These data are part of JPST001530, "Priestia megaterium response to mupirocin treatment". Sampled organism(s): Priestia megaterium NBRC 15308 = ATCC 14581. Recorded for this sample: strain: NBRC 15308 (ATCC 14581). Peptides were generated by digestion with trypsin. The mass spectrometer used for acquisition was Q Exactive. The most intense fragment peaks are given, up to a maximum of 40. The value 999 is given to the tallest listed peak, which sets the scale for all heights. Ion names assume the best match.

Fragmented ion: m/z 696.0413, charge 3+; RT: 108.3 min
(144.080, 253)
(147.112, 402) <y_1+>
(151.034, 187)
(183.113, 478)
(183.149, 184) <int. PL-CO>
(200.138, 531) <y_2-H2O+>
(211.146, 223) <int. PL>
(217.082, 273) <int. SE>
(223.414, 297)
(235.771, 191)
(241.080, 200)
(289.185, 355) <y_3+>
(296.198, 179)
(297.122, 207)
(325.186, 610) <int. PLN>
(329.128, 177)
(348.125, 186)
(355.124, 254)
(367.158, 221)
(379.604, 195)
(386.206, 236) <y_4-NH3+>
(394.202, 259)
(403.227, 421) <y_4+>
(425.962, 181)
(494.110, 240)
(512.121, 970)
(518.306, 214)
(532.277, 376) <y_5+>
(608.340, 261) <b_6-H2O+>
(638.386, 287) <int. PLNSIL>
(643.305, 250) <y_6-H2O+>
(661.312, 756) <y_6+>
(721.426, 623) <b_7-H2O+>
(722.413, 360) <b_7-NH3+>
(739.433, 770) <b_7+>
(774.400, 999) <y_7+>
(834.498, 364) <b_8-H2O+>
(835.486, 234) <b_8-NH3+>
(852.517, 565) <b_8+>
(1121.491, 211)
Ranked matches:
* TPLNSILILSEMLEENAAK: 90%
Modified residues: none; Elemental formula: C91H156N22O31S; Share of listed intensity explained: 64%; Cleavages seen: 8 of 18; Protein: Circadian input-output histidine kinase CikA (BG04_3837, A0A0B6ABF6); Taxon: Priestia megaterium; Precursor neutral mass: 2085.102 Da; Order not fixed by the main ion series: T1-L7, L9-M12